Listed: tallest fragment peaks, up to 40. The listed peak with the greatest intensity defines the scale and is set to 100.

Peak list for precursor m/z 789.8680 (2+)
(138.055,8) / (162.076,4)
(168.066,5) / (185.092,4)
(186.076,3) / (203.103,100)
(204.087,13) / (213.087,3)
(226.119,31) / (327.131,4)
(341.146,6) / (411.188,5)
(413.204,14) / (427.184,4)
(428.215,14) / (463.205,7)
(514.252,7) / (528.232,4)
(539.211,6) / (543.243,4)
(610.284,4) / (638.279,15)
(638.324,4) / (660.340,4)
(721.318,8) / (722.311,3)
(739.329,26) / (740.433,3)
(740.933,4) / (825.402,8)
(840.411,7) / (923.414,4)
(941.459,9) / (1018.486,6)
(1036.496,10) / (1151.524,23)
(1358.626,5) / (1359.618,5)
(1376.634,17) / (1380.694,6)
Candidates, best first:
1. DPNPDVTPSIDPQPS 0.99
Modified residues: none | Chemical formula: C67H103N17O27 | Monoisotopic mass: 1577.7209 Da | Precursor mass error: +0.3 ppm | Matched intensity: 79% | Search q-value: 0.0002 | From protein: Uncharacterized protein (LOC112275091, A0A2K1IN77) | Observed mass: 1577.721 Da | Residues the ladder does not order: D1-P2, P4-D5, P8-S9, P12-Q13, P14-S15
What each peak is:
203.10  y2
428.22  y4
543.24  y5
840.41  y8
941.46  y9
213.09  b2
327.13  b3
539.21  b5
638.28  b6
739.33  b7
923.41  b9
1036.50  b10
1151.52  b11
1376.63  b13
411.19  y4-NH3
721.32  b7-H2O
1018.49  b10-H2O
1358.63  b13-H2O
1359.62  b13-NH3
185.09  a2
610.28  a6
226.12  internal PQ
341.15  internal DPQ
413.20  internal PDVT

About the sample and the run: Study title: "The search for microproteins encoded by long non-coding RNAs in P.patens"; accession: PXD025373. The sample was prepared from Physcomitrium patens. Conditions of this sample: material: gametophore; extract: endogenous peptides. Sample preparation did not include digestion with a protease. The spectra come from Q Exactive HF, and fragmentation was by HCD.